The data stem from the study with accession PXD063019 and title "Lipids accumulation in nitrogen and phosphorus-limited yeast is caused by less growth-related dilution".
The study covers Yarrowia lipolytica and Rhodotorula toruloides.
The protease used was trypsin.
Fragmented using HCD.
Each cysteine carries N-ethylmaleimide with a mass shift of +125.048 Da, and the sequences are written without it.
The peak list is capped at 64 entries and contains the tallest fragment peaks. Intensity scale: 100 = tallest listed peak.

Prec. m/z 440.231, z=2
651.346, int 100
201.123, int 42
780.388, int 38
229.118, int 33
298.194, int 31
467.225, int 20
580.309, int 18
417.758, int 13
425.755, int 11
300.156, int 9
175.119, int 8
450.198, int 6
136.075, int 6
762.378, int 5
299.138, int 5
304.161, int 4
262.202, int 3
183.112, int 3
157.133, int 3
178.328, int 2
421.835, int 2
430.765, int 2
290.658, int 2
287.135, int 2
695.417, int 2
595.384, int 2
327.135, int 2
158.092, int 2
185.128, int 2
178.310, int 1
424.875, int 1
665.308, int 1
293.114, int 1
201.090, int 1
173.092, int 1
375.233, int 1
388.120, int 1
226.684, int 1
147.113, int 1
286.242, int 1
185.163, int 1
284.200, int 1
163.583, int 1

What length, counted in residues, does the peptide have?
Residue count: 7.

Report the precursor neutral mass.
878.447 Da; that is (m/z − 1.00728) times 2.

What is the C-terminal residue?
Arginine [R].

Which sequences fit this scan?
VEALYER
Certainty: very high
Runners-up: none in contention

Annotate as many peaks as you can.
175.119: y1; 304.161: y2; 467.225: y3; 580.309: y4; 290.658: y4 2+; 651.346: y5; 780.388: y6; 229.118: b2; 300.156: b3; 158.092: y1-NH3; 287.135: y2-NH3; 450.198: y3-NH3; 762.378: y6-H2O; 201.123: a2; 157.133: internal AL-CO; 185.128: internal AL; 293.114: internal YE; 136.075: Y immonium

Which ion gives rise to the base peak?
Peak m/z 651.346 -> y5: the last 5 residues (ALYER), charge 1+.

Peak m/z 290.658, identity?
m/z 290.658 is y4 2+: the last 4 residues (LYER), charge 2+.